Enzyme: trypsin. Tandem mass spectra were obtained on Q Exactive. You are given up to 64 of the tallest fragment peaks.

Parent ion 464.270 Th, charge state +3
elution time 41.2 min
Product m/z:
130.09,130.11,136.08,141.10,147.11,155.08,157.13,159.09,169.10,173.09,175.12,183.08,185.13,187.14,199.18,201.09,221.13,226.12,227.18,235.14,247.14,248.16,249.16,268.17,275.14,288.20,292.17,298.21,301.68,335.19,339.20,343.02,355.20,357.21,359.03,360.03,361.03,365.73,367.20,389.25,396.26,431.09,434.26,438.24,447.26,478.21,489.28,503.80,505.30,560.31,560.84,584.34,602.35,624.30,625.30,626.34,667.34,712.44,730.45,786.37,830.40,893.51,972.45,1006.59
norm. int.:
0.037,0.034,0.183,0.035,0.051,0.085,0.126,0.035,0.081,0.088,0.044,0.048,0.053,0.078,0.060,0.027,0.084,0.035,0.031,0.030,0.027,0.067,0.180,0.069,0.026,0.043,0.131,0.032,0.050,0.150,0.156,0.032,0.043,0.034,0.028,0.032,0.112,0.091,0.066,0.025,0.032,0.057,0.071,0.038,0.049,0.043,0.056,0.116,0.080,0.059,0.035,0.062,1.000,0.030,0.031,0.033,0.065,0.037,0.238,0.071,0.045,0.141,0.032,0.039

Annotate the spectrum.
y1 +K (147.11); y2 +T (248.16); y3 +S (335.19); y4 +V (434.26); y5 +A (505.30); y6 +P (602.35); y6++ (301.68); y7 +K (730.45); y7++ (365.73); y8 +Y (893.51); y8++ (447.26); y9 +L (1006.59); y9++ (503.80); b2 +EA (201.09); y1-NH3 (130.09); y6-H2O (584.34); y7-H2O (712.44); y7-NH3++ (357.21); b2-H2O (183.08); b4-H2O (367.20); a2 (173.09); int PA-CO (141.10); int AI-CO (157.13); int PA (169.10); int AI (185.13); int IL-CO (199.18); int IL (227.18); int PAV (268.17); int YK (292.17); int AIL (298.21); int PAVS (355.20); int KPAV (396.26); Imm-Y (136.08)

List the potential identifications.
EAAILYKPAVSTK
Estimated probability: 0.99

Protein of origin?
Titin (Ttn, A2ASS6), residues 33725 to 33737.

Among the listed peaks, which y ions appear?
y1, y2, y3, y4, y5, y6, y7, y8 and y9.